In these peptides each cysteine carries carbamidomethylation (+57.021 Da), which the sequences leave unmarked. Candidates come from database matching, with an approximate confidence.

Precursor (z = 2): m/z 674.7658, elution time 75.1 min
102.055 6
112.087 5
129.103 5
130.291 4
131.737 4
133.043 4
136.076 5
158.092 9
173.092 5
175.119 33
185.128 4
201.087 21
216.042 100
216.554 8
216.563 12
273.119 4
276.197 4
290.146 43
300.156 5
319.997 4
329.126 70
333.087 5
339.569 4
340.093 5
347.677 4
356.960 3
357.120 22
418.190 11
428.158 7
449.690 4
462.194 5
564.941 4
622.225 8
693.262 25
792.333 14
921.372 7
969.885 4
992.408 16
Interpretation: Y[Phospho]LAEVACGDDR [98%]
PTMs: phosphorylation on Y1; Elemental formula: C52H82N15O23PS; Calculated mass: 1347.5166 Da; Precursor error: +0.3 ppm; Bond coverage: 8 of 10; Protein's organism: Mus musculus; Stretches of unproven order: Y1-L2, G8-D9
Identified fragments: y1 = 175.119 | y2 = 290.146 | y4 = 462.194 | y5 = 622.225 | y6 = 693.262 | y7 = 792.333 | y8 = 921.372 | y9 = 992.408 | b2 = 357.120 | b3 = 428.158 | y1-NH3 = 158.092 | y2-NH3 = 273.119 | a1 = 216.042 | a2 = 329.126 | internal AE-CO = 173.092 | internal LA = 185.128 | internal AE = 201.087 | internal AEV = 300.156 | internal CGD = 333.087 | imm(E) = 102.055 | imm(R-NH3) = 112.087 | imm(C(cam)) = 133.043 | imm(Y) = 136.076

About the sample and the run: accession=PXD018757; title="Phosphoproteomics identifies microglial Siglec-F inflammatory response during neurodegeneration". Taxonomy: Mus musculus. The sample: method: TMT labelled, phosphopeptide enrichment, LC-MS/MS; extract: phosphotyrosine enrichment. Proteins were digested with trypsin. For these spectra the fragmentation method was HCD.